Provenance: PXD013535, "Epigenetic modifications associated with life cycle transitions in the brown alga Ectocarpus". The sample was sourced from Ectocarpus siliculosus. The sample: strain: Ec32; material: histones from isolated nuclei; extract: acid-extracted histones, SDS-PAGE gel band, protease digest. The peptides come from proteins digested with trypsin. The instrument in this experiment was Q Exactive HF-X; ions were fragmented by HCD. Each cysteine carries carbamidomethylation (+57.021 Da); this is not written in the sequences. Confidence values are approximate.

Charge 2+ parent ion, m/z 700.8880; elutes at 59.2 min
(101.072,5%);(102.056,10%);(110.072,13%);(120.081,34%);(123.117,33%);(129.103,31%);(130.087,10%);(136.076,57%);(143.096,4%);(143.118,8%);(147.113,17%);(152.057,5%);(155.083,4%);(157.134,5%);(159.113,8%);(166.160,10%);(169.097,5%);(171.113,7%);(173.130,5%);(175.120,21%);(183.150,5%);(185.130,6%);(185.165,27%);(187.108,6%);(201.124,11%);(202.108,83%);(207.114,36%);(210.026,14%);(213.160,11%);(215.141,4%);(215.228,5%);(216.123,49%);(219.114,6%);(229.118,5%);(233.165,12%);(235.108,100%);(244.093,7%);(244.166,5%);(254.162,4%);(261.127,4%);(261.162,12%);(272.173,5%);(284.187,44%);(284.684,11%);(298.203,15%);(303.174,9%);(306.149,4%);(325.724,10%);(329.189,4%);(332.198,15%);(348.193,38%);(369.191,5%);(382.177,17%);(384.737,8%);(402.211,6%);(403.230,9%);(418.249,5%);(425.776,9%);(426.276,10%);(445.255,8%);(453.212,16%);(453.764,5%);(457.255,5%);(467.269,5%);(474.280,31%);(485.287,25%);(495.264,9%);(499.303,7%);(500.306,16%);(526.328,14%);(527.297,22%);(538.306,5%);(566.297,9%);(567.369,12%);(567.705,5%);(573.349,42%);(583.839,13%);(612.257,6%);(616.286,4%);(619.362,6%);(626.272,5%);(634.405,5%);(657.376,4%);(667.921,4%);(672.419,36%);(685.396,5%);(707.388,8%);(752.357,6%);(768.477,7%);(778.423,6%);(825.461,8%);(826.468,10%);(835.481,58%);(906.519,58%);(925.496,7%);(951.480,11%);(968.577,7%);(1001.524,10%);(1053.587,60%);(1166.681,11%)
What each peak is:
147.113  y1 +K
474.280  y4 +GNR
573.349  y5 +V
672.419  y6 +V
835.481  y7 +Y
418.249  y7++
906.519  y8 +A
453.764  y8++
1053.587  y9 +F
527.297  y9++
1166.681  y10 +I
583.839  y10++
619.362  y11++ +A
235.108  b2 +YA
348.193  b3 +I
495.264  b4 +F
566.297  b5 +A
129.103  y1-H2O
130.087  y1-NH3
457.255  y4-NH3
207.114  a2
467.269  a4
538.306  a5
157.134  int. AI-CO
185.130  int. AI
219.114  int. FA
233.165  int. IF-CO
261.162  int. IF
332.198  int. AIF
382.177  int. FAY
120.081  Imm-F
136.076  Imm-Y
Sequences that fit:
- YAIFAYVVGNRK (confident)
PTMs: none; Elemental formula: C67H101N17O16; Monoisotopic mass: 1399.7612 Da; Error: +0.2 ppm; Protein: peptidylprolyl isomerase (Esi_0201_0031, D8LI28); Location: 387-398; Observed mass: 1399.761 Da